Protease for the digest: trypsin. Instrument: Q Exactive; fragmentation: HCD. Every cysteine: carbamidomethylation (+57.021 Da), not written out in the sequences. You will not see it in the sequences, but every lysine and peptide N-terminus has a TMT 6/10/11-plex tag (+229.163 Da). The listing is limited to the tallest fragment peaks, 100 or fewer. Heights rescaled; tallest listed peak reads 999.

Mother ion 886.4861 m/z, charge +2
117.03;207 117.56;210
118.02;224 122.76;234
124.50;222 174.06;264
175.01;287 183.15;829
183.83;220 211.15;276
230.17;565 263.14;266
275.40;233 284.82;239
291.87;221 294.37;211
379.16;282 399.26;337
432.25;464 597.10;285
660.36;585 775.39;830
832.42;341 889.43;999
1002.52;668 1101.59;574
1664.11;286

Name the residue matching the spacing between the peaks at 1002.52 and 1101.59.
The gap equals 99.07 and corresponds to valine (V), which has a residue mass of 99.07.

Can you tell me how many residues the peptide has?
Peptide length = 16 residues.

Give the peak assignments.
{"399.26": "y4+", "432.25": "b2+", "660.36": "b4+", "775.39": "b5+", "832.42": "b6+", "889.43": "b7+", "1002.52": "b8+", "1101.59": "b9+", "183.15": "PL-CO internal", "211.15": "PL internal", "230.17": "intact tag"}

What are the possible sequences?
AMVEN(deam)GGLVTGNPLGI (99%)

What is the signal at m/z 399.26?
The peak at m/z 399.26 comes from y4+, that is, the last 4 residues (PLGI), charge 1+.

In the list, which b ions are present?
b2, b4, b5, b6, b7, b8 and b9.

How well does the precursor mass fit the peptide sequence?
Error +10.6 ppm vs. calculated m/z 886.4767.

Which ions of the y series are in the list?
y4.